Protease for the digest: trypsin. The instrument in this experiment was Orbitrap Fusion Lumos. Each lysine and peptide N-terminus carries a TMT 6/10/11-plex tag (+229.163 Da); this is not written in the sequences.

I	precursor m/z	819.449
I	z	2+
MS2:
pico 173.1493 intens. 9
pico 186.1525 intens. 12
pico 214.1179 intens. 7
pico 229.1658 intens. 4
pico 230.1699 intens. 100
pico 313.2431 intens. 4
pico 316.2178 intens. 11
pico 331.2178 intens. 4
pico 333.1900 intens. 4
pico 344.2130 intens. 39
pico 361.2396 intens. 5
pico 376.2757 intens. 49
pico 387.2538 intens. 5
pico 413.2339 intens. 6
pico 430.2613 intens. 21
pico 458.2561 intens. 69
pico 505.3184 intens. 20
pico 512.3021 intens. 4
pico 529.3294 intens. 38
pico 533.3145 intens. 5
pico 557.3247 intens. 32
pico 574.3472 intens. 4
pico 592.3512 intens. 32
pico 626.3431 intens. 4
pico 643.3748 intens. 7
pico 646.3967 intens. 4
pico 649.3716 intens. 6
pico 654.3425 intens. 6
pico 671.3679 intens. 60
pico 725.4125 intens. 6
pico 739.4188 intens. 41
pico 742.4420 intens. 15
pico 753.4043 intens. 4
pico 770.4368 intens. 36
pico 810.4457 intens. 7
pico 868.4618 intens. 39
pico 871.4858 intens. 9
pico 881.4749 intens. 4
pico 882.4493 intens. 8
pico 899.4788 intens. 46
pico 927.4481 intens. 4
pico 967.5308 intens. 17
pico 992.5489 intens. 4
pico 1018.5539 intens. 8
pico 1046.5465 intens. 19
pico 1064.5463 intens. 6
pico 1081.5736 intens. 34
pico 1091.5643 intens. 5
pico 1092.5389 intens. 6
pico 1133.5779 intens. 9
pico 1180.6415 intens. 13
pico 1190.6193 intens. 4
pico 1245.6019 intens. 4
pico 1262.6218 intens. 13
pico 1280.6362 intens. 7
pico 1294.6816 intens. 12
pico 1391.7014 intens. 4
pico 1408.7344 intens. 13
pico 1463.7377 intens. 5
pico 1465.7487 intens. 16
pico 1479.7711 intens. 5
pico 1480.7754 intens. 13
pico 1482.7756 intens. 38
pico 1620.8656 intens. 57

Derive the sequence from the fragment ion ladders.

The precursor, m/z 819.449 with charge state 2+, has neutral mass 1636.883 Da.

y-ion ladder, read starting at the C-terminus, from H2O plus a proton (19.018):
y1 376.2757: +357.2579 = K(+229.16)
y2 505.3184: +129.0427 = E
y3 592.3512: +87.0328 = S
y4 739.4188: +147.0676 = F
y5 868.4618: +129.0430 = E
y6 967.5308: +99.0690 = V
y7 1081.5736: +114.0428 = N
y8 1180.6415: +99.0679 = V
y9 1294.6816: +114.0401 = N
From the last y ion to the intact peptide (MH+): 343.21 = N with the terminal +229.16

b series, N-terminal residue first, counted from a proton (1.007):
b1 344.2130: +343.2057 = N with the terminal +229.16
b2 458.2561: +114.0431 = N
b3 557.3247: +99.0686 = V
b4 671.3679: +114.0432 = N
b5 770.4368: +99.0689 = V
b6 899.4788: +129.0420 = E
b7 1046.5465: +147.0677 = F
b8 1133.5779: +87.0314 = S
b9 1262.6218: +129.0439 = E
Final b -> MH+ less water: 357.26 = K(+229.16)

The peptide matched here is NNVNVEFSEK; its mass is calculated as 1636.883 Da.

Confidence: almost certain
Annotated peaks: 214.1179 int(NV) | 230.1699 cleaved tag | 316.2178 a1+ | 344.2130 b1+ | 376.2757 y1+ | 430.2613 a2+ | 458.2561 b2+ | 505.3184 y2+ | 529.3294 a3+ | 557.3247 b3+ | 592.3512 y3+ | 643.3748 a4+ | 654.3425 b4-NH3+ | 671.3679 b4+ | 739.4188 y4+ | 742.4420 a5+ | 753.4043 b5-NH3+ | 770.4368 b5+ | 810.4457 precursor-H2O++ | 868.4618 y5+ | 871.4858 a6+ | 881.4749 b6-H2O+ | 882.4493 b6-NH3+ | 899.4788 b6+ | 967.5308 y6+ | 1018.5539 a7+ | 1046.5465 b7+ | 1064.5463 y7-NH3+ | 1081.5736 y7+ | 1133.5779 b8+ | 1180.6415 y8+ | 1245.6019 b9-NH3+ | 1262.6218 b9+ | 1294.6816 y9+